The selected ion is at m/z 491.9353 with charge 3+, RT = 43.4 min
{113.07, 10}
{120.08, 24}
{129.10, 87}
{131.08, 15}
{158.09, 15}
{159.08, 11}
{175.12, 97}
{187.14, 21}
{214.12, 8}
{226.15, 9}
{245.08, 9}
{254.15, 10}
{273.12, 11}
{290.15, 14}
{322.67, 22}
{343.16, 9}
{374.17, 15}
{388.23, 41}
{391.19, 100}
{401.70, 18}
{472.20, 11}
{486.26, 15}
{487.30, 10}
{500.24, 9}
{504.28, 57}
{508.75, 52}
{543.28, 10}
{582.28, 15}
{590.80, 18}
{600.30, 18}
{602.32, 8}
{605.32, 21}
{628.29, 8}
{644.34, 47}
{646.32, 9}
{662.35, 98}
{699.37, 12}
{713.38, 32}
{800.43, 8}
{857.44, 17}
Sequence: IKEDLGGVGTITDR, almost certain
Molecular formula: C62H108N18O23; Calculated monoisotopic mass: 1472.7835 Da; Bonds covered: 7 of 13; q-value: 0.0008; Protein match: Apple domain-containing protein (DPMN_062230, A0A9D4C9F4); Position in protein: 146-159; Organism: Dreissena polymorpha; Precursor neutral mass: 1472.784 Da; Order taken from the database: I1-G7
Fragment annotation: y_1 (175.12) | y_2 (290.15) | y_3 (391.19) | y_4 (504.28) | y_5 (605.32) | y_6 (662.35) | b_7 (713.38) | y_1-NH3 (158.09) | y_2-NH3 (273.12) | y_3-NH3 (374.17) | y_6-H2O (644.34) | y_6-H2O++ (322.67) | y_8-H2O (800.43) | y_9-H2O (857.44) | y_11-H2O++ (543.28) | int GT-CO (131.08) | int GT (159.08) | int GGV (214.12) | int ED (245.08) | int DLGG (343.16)

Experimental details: Organism: Dreissena polymorpha. The peptides result from digestion with trypsin. MS instrument: Q Exactive HF.